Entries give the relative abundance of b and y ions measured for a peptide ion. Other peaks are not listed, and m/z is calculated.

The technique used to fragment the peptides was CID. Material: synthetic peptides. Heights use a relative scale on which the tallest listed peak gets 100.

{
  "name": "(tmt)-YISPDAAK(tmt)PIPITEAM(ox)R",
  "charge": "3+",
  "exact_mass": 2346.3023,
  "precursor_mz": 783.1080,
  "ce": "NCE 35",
  "peak_list": [[393.234,25,"b1+"],[506.318,12,"b2+"],[593.350,12,"b3+"],[652.884,88,"b8++"],[701.411,12,"b9++"],[757.953,38,"b10++"],[771.947,62,"y12++"],[805.429,100,"b5+"],[806.479,38,"b11++"],[833.419,12,"y7+"],[921.503,12,"y15++"],[946.503,12,"y8+"],[978.045,50,"y16++"],[1043.555,38,"y9+"]]
}

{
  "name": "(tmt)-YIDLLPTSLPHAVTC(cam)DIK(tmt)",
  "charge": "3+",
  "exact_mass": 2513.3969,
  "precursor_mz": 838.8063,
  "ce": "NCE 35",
  "peak_list": [[376.276,20,"y1+"],[393.234,4,"b1+"],[489.360,47,"y2+"],[506.318,9,"b2+"],[586.818,11,"y8++"],[604.387,12,"y3+"],[621.345,41,"b3+"],[635.345,50,"y9++"],[691.887,5,"y10++"],[734.429,26,"b4+"],[735.403,16,"y11++"],[740.424,44,"b11++"],[764.417,28,"y4+"],[775.943,68,"b12++"],[785.927,2,"y12++"],[825.477,43,"b13++"],[847.513,100,"b5+"],[865.465,72,"y5+"],[876.001,14,"b14++"],[890.995,3,"y14++"],[947.537,19,"y15++"],[964.534,50,"y6+"],[1005.051,4,"y16++"],[1013.529,48,"b16++"],[1035.571,31,"y7+"],[1045.613,9,"b7+"],[1061.593,8,"y17++"],[1070.072,18,"b17++"],[1132.645,9,"b8+"],[1172.630,13,"y8+"],[1245.729,37,"b9+"],[1269.682,57,"y9+"],[1667.899,1,"y13+"]]
}

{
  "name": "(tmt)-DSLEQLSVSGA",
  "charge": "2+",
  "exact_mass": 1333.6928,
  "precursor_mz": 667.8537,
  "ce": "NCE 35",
  "peak_list": [[234.108,33,"y3+"],[333.177,14,"y4+"],[345.197,24,"b1+"],[420.209,29,"y5+"],[533.293,24,"y6+"],[545.313,14,"b3+"],[661.352,10,"y7+"],[674.356,14,"b4+"],[790.394,10,"y8+"],[802.414,33,"b5+"],[915.498,86,"b6+"],[990.510,10,"y10+"],[1002.531,33,"b7+"],[1101.599,100,"b8+"]]
}

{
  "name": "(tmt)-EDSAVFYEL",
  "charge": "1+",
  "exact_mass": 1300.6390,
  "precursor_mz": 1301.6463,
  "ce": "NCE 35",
  "peak_list": [[474.240,16,"b2+"],[561.272,10,"b3+"],[632.309,25,"b4+"],[731.377,46,"b5+"],[878.446,56,"b6+"],[943.441,1,"y8+"],[1041.509,56,"b7+"],[1170.552,100,"b8+"]]
}

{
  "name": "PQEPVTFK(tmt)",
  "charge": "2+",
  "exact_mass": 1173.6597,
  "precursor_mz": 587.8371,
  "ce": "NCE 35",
  "peak_list": [[226.119,22,"b2+"],[355.161,52,"b3+"],[376.276,25,"y1+"],[410.760,2,"y5++"],[452.214,1,"b4+"],[475.281,4,"y6++"],[523.344,19,"y2+"],[539.311,7,"y7++"],[551.282,7,"b5+"],[624.392,18,"y3+"],[652.330,5,"b6+"],[723.460,4,"y4+"],[799.398,6,"b7+"],[820.513,100,"y5+"],[949.556,26,"y6+"]]
}

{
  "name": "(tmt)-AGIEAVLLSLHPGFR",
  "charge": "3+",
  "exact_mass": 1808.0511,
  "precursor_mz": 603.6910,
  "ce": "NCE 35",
  "peak_list": [[175.119,2,"y1+"],[301.207,5,"b1+"],[307.164,11,"y5++"],[322.187,2,"y2+"],[358.229,3,"b2+"],[363.706,3,"y6++"],[379.209,6,"y3+"],[407.222,15,"y7++"],[463.764,12,"y8++"],[471.313,6,"b3+"],[476.262,100,"y4+"],[520.306,25,"y9++"],[569.840,18,"y10++"],[600.355,2,"b4+"],[613.320,62,"y5+"],[667.406,73,"b11++"],[669.880,3,"y12++"],[671.393,36,"b5+"],[715.932,4,"b12++"],[726.405,31,"y6+"],[744.443,5,"b13++"],[754.933,6,"y14++"],[770.461,72,"b6+"],[813.437,58,"y7+"],[817.977,12,"b14++"],[883.545,33,"b7+"],[926.521,27,"y8+"],[996.629,6,"b8+"],[1039.605,7,"y9+"],[1083.661,5,"b9+"],[1196.745,3,"b10+"]]
}

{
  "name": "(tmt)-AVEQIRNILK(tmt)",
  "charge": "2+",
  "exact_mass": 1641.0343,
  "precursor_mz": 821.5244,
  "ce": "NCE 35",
  "peak_list": [[301.207,23,"b1+"],[376.276,100,"y1+"],[400.276,19,"b2+"],[436.798,1,"y5++"],[463.785,5,"b6++"],[489.360,34,"y2+"],[493.340,1,"y6++"],[520.806,7,"b7++"],[529.318,26,"b3+"],[557.369,36,"y7++"],[577.348,14,"b8++"],[602.444,10,"y3+"],[621.890,6,"y8++"],[633.890,17,"b9++"],[657.377,45,"b4+"],[671.424,11,"y9++"],[716.487,31,"y4+"],[770.461,14,"b5+"],[872.588,16,"y5+"],[926.562,15,"b6+"],[985.672,38,"y6+"],[1040.605,9,"b7+"],[1113.731,19,"y7+"],[1153.689,26,"b8+"],[1242.773,17,"y8+"],[1266.773,50,"b9+"],[1341.842,20,"y9+"]]
}

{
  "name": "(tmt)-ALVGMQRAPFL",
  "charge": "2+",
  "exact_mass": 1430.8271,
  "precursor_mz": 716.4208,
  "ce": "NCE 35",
  "peak_list": [[279.170,3,"y2+"],[301.207,28,"b1+"],[302.184,7,"y5++"],[366.214,5,"y6++"],[376.223,15,"y3+"],[414.291,42,"b2+"],[431.734,3,"y7++"],[447.260,5,"y4+"],[460.245,3,"y8++"],[493.294,50,"b7++"],[509.779,5,"y9++"],[513.360,33,"b3+"],[528.813,93,"b8++"],[566.321,2,"y10++"],[570.381,23,"b4+"],[577.339,10,"b9++"],[603.361,57,"y5+"],[650.873,100,"b10++"],[701.422,32,"b5+"],[731.420,5,"y6+"],[829.480,12,"b6+"],[862.460,13,"y7+"],[919.482,48,"y8+"],[985.581,3,"b7+"],[1018.550,28,"y9+"],[1056.619,12,"b8+"],[1131.634,18,"y10+"]]
}

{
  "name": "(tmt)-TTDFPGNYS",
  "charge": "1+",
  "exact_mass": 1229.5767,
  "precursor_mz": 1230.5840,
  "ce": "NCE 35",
  "peak_list": [[432.266,5,"b2+"],[537.230,5,"y5+"],[547.292,100,"b3+"],[684.299,8,"y6+"],[694.361,59,"b4+"],[791.414,4,"b5+"],[848.435,6,"b6+"],[962.478,34,"b7+"],[1125.541,52,"b8+"]]
}

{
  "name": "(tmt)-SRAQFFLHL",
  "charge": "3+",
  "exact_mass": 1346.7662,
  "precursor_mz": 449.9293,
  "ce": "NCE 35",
  "peak_list": [[269.161,3,"y2+"],[410.237,1,"b5++"],[483.772,12,"b6++"],[540.314,100,"b7++"],[608.843,13,"b8++"]]
}

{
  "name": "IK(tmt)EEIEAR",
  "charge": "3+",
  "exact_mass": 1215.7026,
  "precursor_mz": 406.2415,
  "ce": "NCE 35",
  "peak_list": [[175.119,23,"y1+"],[236.178,22,"b2++"],[244.645,17,"y4++"],[246.156,48,"y2+"],[300.700,18,"b3++"],[309.166,6,"y5++"],[365.221,90,"b4++"],[373.688,20,"y6++"],[375.199,85,"y3+"],[421.763,21,"b5++"],[471.349,100,"b2+"],[486.284,14,"b6++"],[488.283,92,"y4+"],[521.803,16,"b7++"],[552.317,33,"y7++"],[600.392,19,"b3+"],[617.325,26,"y5+"],[729.434,13,"b4+"],[746.368,15,"y6+"]]
}

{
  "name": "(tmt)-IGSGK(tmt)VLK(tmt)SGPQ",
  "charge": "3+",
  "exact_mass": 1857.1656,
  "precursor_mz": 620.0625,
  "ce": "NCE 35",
  "peak_list": [[244.129,10,"y2+"],[301.151,4,"y3+"],[343.254,17,"b1+"],[388.183,2,"y4+"],[400.276,5,"b2+"],[429.766,2,"y6++"],[451.297,25,"b5++"],[487.308,23,"b3+"],[500.831,35,"b6++"],[544.329,4,"b4+"],[557.373,24,"b7++"],[657.929,21,"y8++"],[686.440,12,"y9++"],[729.956,25,"y10++"],[736.002,24,"b8++"],[745.441,25,"y5+"],[758.467,100,"y11++"],[779.518,13,"b9++"],[808.029,23,"b10++"],[856.556,7,"b11++"],[858.525,17,"y6+"],[901.587,2,"b5+"],[957.593,8,"y7+"],[1000.656,5,"b6+"],[1113.740,3,"b7+"],[1314.851,1,"y8+"]]
}

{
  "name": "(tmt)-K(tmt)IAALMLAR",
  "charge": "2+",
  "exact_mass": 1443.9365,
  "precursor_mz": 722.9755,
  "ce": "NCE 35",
  "peak_list": [[246.156,2,"y2+"],[359.240,6,"y3+"],[373.223,1,"y7++"],[421.797,30,"b4++"],[429.765,3,"y8++"],[478.339,69,"b5++"],[490.281,10,"y4+"],[543.859,100,"b6++"],[587.428,45,"b1+"],[600.401,78,"b7++"],[603.365,11,"y5+"],[635.920,55,"b8++"],[674.402,21,"y6+"],[700.512,70,"b2+"],[745.439,22,"y7+"],[771.549,12,"b3+"],[842.586,25,"b4+"],[858.523,62,"y8+"],[955.670,26,"b5+"],[1086.711,27,"b6+"],[1199.795,23,"b7+"],[1270.832,45,"b8+"]]
}

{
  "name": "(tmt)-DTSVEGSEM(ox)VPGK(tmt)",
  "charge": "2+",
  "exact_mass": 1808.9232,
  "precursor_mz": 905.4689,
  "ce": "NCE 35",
  "peak_list": [[345.197,14,"b1+"],[376.276,10,"y1+"],[530.350,100,"y3+"],[533.277,5,"b3+"],[629.418,10,"y4+"],[632.345,10,"b4+"],[761.388,38,"b5+"],[776.454,5,"y5+"],[818.409,5,"b6+"],[1034.484,14,"b8+"],[1049.550,24,"y8+"],[1178.592,10,"y9+"],[1181.519,14,"b9+"],[1280.588,57,"b10+"],[1465.741,14,"y12+"]]
}